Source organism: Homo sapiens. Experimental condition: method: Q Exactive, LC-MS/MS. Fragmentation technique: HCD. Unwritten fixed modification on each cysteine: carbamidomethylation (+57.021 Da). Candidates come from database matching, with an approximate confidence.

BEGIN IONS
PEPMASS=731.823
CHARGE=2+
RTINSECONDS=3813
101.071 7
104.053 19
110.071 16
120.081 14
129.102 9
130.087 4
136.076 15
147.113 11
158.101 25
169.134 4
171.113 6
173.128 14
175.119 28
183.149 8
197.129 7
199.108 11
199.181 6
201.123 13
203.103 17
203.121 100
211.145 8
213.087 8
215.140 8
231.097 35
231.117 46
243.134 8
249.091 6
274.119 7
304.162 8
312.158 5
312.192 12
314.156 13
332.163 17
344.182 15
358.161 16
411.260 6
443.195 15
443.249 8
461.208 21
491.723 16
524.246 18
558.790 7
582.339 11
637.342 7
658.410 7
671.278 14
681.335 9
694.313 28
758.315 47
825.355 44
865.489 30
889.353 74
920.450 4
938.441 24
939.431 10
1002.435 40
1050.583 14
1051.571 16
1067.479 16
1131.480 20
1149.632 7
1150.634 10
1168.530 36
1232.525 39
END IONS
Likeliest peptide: MVTEIMSM(ox)GYER - 99%
Elemental formula: C60H99N15O21S3
Theoretical neutral mass: 1461.6302 Da
Explained intensity: 71%
Protein: UV excision repair protein RAD23 homolog B (RAD23B, P54727)
Taxon: Homo sapiens
Observed mass: 1461.631 Da
Annotation: immonium M = 104.053, immonium Y = 136.076, int. VT-CO = 173.128, y1 = 175.119, int. VT = 201.123, int. TE-CO = 203.103, a2 = 203.121, int. TE-H2O = 213.087, int. EI-CO = 215.140, int. TE = 231.097, b2 = 231.117, int. EI = 243.134, y2 = 304.162, b3-H2O = 314.156, b3 = 332.163, int. TEI = 344.182, b4-H2O = 443.195, int. VTEI = 443.249, b4 = 461.208, y4 = 524.246, y5 = 671.278, y6-CH4SO = 694.313, y6 = 758.315, y7-CH4SO = 825.355, y7 = 889.353, y8-CH4SO = 938.441, y8 = 1002.435, y9-CH4SO = 1067.479, y9 = 1131.480, y10-CH4SO = 1168.530, y10 = 1232.525